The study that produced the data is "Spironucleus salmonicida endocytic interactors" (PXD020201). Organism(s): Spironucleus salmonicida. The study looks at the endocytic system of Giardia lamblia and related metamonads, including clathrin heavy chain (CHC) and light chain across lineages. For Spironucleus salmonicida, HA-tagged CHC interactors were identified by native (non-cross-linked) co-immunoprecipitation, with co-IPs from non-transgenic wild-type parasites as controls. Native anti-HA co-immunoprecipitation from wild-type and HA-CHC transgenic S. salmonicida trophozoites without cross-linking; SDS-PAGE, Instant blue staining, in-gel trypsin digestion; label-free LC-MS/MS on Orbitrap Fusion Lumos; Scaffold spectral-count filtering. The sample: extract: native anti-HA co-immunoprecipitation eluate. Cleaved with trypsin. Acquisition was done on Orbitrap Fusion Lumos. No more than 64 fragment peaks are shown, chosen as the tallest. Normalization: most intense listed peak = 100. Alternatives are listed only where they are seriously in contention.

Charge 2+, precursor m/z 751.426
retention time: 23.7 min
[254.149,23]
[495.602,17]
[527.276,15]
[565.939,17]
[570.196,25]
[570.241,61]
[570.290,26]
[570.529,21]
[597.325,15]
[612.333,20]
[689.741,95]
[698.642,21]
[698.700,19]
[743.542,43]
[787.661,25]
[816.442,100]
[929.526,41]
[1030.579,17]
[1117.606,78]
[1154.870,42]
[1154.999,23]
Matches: {"ISALSTLPDESIKK": "90%"}
Elemental formula: C66H116N16O23
Calculated mass: 1500.8399 Da
Intensity explained: 35%
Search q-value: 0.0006
Species: Spironucleus salmonicida
Measured neutral mass: 1500.837 Da
Order taken from the database: I1-L4, P8-K14
Labelled peaks:
816.442 y7
929.526 y8
1030.579 y9
1117.606 y10
254.149 b3-H2O